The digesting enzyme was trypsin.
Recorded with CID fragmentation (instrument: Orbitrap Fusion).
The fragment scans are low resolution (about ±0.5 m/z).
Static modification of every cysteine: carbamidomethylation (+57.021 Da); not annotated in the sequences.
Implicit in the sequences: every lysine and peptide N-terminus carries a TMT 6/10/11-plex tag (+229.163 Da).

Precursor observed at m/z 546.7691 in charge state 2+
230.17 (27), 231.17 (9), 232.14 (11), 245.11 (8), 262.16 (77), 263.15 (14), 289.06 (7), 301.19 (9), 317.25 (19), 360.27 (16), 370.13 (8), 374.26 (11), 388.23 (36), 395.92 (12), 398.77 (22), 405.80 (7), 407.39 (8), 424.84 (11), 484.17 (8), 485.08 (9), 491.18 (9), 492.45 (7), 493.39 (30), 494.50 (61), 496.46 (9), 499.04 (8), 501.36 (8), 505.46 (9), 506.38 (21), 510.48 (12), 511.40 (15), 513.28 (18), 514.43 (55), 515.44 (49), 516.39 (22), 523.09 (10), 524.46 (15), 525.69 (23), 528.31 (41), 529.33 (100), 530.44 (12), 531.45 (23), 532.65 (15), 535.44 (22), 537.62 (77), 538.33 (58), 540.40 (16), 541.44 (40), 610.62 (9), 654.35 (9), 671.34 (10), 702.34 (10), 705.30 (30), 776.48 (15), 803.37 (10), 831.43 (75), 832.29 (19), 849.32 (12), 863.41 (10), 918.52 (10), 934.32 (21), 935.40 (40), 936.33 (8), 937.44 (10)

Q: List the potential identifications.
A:
1. SAPGCESR, firm, 98%

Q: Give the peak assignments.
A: 245.11 -> y2-NH3, 262.16 -> y2, 289.06 -> a1, 317.25 -> b1, 360.27 -> a2, 370.13 -> b2-H2O, 388.23 -> b2, 537.62 -> precursor-H2O 2+, 702.34 -> b5, 705.30 -> y6, 776.48 -> y7, 831.43 -> b6, 832.29 -> b6 isotope, 918.52 -> b7